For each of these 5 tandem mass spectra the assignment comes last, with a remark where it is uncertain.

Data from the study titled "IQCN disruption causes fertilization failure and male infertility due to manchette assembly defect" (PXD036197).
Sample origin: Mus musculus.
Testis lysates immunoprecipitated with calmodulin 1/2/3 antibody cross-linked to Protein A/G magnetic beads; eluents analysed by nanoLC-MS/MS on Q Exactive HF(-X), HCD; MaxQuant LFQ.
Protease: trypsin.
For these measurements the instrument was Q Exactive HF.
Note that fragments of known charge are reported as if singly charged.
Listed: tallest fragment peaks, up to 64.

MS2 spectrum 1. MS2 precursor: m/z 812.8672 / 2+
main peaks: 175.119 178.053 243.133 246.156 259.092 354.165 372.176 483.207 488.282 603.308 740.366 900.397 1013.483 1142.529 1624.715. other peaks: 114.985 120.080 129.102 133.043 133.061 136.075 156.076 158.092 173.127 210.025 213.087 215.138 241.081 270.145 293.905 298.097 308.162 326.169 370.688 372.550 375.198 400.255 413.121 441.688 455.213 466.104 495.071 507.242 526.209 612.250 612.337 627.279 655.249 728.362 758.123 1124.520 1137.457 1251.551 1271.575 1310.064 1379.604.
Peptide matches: {"[-17.0265]-QELEEIC[+57.0215]HDLEAR": "secure, 99%"}
Mass error: -0.0 ppm
Residues the ladder does not order: Q1-E2
Marked peaks: 175.119 (y(1) +R); 246.156 (y(2) +A); 375.198 (y(3) +E); 488.282 (y(4) +L); 603.308 (y(5) +D); 740.366 (y(6) +H); 370.688 (y(6)++); 900.397 (y(7) +C[+57.0215]); 1013.483 (y(8) +I); 507.242 (y(8)++); 1142.529 (y(9) +E); 1271.575 (y(10) +E); 241.081 (b(2) +[-17.0265]-QE); 354.165 (b(3) +L); 483.207 (b(4) +E); 612.250 (b(5) +E); 1137.457 (b(9)); 158.092 (y(1)-NH3); 1124.520 (y(9)-H2O); 627.279 (y(10)-H2O++); 213.087 (a(2)); 326.169 (a(3)); 455.213 (a(4)); 1624.715 (parent); 215.138 (internal-EL-CO); 243.133 (internal-EL); 259.092 (internal-EE); 298.097 (internal-C[+57.0215]H); 372.176 (internal-ELE); 413.121 (internal-C[+57.0215]HD); 526.209 (internal-IC[+57.0215]HD); 133.043 (imm(C(cam)))

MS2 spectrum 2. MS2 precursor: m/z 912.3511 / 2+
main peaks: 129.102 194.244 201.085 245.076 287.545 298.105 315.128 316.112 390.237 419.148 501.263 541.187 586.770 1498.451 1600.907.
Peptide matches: {"QDAEDEEDEEDEKDK": "uncertain, 60%", "none of these": "uncertain, 40%"}
Marked peaks: 390.237 (y(3) +KDK); 315.128 (b(3) +QDA); 129.102 (y(1)-H2O); 501.263 (y(4)-H2O); 298.105 (b(3)-NH3); 541.187 (b(5)-H2O); 316.112 (internal-DAE)

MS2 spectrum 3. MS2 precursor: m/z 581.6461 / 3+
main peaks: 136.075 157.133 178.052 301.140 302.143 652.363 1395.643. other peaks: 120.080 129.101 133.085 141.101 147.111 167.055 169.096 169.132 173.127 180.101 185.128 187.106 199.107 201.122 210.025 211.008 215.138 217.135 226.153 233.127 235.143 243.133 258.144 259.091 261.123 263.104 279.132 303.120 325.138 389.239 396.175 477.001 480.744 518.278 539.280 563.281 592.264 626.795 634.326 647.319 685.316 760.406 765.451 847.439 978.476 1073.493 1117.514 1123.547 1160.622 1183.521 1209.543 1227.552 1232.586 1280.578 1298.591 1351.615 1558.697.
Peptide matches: {"KPSPEILMSLEELEK": "probable, 90%"}
Mass error: -0.4 ppm
Residues the ladder does not order: K1-P2, S3-E5, L13-E14
Marked peaks: 147.111 (y(1) +K); 389.239 (y(3) +LE); 518.278 (y(4) +E); 647.319 (y(5) +E); 760.406 (y(6) +L); 847.439 (y(7) +S); 978.476 (y(8) +M); 226.153 (b(2) +KP); 539.280 (b(5) +SPE); 652.363 (b(6) +I); 765.451 (b(7) +L); 129.101 (y(1)-H2O); 258.144 (y(2)-H2O); 480.744 (y(8)-H2O++)

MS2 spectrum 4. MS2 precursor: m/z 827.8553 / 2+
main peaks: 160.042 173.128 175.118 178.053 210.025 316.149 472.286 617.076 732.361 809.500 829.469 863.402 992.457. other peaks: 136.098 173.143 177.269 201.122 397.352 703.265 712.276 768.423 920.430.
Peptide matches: {"TVDMSEEMQQDSVR": "probable, 90%"}
Mass error: -0.8 ppm
Residues the ladder does not order: T1-V2, M4-E6, Q9-V13
Marked peaks: 175.118 (y(1) +R); 732.361 (y(6)); 863.402 (y(7) +M); 992.457 (y(8) +E); 201.122 (b(2) +TV); 316.149 (b(3) +D); 173.128 (a(2))

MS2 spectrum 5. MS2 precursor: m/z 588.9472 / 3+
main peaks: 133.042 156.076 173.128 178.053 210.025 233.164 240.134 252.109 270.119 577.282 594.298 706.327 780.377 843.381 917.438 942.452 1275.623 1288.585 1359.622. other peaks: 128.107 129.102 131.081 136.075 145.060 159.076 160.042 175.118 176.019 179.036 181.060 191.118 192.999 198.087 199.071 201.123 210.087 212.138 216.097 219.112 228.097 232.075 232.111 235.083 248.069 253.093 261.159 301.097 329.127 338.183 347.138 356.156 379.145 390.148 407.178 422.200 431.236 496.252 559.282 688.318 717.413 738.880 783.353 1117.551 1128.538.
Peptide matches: {"AHDATPMVVHC[+57.0215]SAGVGR": "favoured, 70%", "none of these": "outside chance, 30%"}
Marked peaks: 175.118 (y(1) +R); 706.327 (y(7)); 843.381 (y(8) +H); 422.200 (y(8)++); 942.452 (y(9) +V); 198.087 (b(4)++); 688.318 (y(7)-H2O); 133.042 (imm(C(cam)))